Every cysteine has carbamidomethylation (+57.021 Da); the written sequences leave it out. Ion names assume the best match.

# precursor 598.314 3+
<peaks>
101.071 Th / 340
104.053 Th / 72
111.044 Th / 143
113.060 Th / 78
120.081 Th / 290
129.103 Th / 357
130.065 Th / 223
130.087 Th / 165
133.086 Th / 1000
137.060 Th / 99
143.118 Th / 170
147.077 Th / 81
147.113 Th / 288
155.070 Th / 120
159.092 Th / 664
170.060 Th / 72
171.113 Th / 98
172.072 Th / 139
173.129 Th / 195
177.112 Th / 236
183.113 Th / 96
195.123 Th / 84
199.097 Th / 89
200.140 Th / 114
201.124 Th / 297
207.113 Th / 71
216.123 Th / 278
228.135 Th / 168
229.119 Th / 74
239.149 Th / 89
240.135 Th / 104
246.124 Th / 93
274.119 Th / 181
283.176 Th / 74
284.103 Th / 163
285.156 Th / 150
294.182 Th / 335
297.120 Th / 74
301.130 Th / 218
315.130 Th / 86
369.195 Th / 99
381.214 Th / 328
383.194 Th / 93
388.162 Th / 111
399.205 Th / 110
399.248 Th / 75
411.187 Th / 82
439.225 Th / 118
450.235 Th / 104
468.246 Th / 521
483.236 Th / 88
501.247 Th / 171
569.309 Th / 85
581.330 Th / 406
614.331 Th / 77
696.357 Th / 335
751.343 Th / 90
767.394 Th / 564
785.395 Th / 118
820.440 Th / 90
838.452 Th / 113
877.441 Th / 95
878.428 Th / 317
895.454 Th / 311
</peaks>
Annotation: y1 +K = 147.113 | y2 +F = 294.182 | y3 +S = 381.214 | y4 +S = 468.246 | y5 +L = 581.330 | y6 +D = 696.357 | y7 +A = 767.394 | y8 +Q = 895.454 | b2 +LS = 201.124 | b4 +WN = 501.247 | b5 +L = 614.331 | b7 +NG = 785.395 | y1-H2O = 129.103 | y1-NH3 = 130.087 | y4-H2O = 450.235 | y8-H2O = 877.441 | y8-NH3 = 878.428 | y8-H2O++ = 439.225 | b2-H2O = 183.113 | b3-H2O = 369.195 | b4-H2O = 483.236 | a2 = 173.129 | GL-CO internal = 143.118 | GL internal = 171.113 | NG internal = 172.072 | NL-CO internal = 200.140 | NL internal = 228.135 | DL internal = 229.119 | SW-CO internal = 246.124 | SW internal = 274.119 | LNG internal = 285.156 | WN internal = 301.130 | QAD internal = 315.130 | SWN internal = 388.162 | imm. Q = 101.071 | imm. F = 120.081 | imm. W = 159.092
Peptide call: LSWNLNGLQADLSSFK [very high, 99%]
Molecular formula: C81H125N21O25 | Matched intensity: 68% | Protein's organism: Homo sapiens | Neutral mass: 1791.920 Da | Residues whose order the peaks leave open: L1-S2, W3-N4, N6-G7

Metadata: This sample is of Homo sapiens origin. Experimental condition: strain: EBV-transformed B-lymphoblastoid cell line; material: cells; medium: RPMI with 10% fetal calf serum; extract: HLA-DQ bound peptides, anti-DQ affinity purification and acid elution; method: nano-LC C18, Q Exactive data-dependent acquisition, positive mode. Fragmentation was carried out by HCD.